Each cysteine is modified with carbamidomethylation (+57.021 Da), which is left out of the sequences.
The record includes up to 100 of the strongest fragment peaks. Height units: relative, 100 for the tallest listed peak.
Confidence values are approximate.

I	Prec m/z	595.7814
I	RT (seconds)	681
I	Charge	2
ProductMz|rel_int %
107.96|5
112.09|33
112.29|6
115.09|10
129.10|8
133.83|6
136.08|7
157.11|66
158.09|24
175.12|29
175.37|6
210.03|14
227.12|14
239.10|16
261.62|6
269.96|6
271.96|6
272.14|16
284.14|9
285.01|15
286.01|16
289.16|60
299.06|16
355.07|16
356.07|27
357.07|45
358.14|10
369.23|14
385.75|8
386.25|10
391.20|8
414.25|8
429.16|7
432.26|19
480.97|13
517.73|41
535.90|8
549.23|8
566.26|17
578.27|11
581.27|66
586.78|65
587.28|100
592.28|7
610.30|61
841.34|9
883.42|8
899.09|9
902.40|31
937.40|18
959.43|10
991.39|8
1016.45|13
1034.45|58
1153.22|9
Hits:
- RPPSGDYEGGR (firm, 99%)
Modified residues: none
Mass error: +0.5 ppm
Matched intensity: 62%
Bond coverage: 6 of 10
Fragment assignments: {"immonium R-NH3": 112.09, "immonium Y": 136.08, "y1-H2O": 157.11, "y1-NH3": 158.09, "y1": 175.12, "y3-NH3": 272.14, "y3": 289.16, "y10++": 517.73, "y5": 581.27, "precursor-H2O++": 586.78, "precursor-NH3++": 587.28, "b6-H2O": 592.28, "b6": 610.30, "b8": 902.40, "y9": 937.40, "b9": 959.43, "b10": 1016.45, "y10": 1034.45}

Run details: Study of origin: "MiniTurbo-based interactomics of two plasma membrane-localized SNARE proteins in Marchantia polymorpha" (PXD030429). The biological source of the sample is Marchantia polymorpha. Enzymatic digestion was performed using trypsin. MS2 spectra: HCD, acquired on Q Exactive.